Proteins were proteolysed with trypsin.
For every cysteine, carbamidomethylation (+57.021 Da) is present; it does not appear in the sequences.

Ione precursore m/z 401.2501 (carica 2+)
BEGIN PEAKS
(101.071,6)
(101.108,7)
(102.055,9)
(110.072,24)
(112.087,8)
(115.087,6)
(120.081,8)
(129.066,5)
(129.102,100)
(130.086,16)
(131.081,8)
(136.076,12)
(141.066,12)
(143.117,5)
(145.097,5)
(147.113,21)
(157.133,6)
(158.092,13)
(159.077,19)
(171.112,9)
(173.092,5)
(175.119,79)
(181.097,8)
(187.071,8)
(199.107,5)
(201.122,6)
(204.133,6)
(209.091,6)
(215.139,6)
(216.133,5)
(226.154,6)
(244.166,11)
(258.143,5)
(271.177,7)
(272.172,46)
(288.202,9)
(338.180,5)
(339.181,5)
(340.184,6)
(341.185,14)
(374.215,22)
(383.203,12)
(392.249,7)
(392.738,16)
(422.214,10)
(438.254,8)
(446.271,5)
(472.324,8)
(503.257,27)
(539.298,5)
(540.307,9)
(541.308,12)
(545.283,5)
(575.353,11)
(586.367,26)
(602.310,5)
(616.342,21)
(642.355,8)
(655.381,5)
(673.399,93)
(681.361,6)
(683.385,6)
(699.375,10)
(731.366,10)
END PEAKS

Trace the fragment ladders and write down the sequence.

The 2+ precursor ion, m/z 401.2501, has neutral mass 800.486 Da.

y ladder, starting at 19.018 for water plus a proton, read from the C-terminus:
y1 175.119: +156.101 = R
y2 288.202: +113.083 = L/I
y4 472.324: +184.122 = a mass that would fit A + L/I
y5 586.367: +114.043 = N
y6 673.399: +87.032 = S
End of the y ladder to MH+: 128.09 = K

So far the sequence reads KSN[184.122 Da]LR, with masses in place of the unread parts. L is written for L/I.

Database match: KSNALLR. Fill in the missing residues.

AL weighs 184.121, for the gap of 184.122.
The whole peptide comes to 800.487 Da, against 800.486 measured.

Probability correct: 98%
Assignments:
y1 175.119
y2 288.202
y4 472.324
y5 586.367
y6 673.399
b2 216.133
y1-NH3 158.092
y2-NH3 271.177
y6-H2O 655.381
b2-NH3 199.107
b4-H2O 383.203
a1 101.108
parent-H2O++ 392.249
parent-NH3++ 392.738
imm. R-NH3 112.087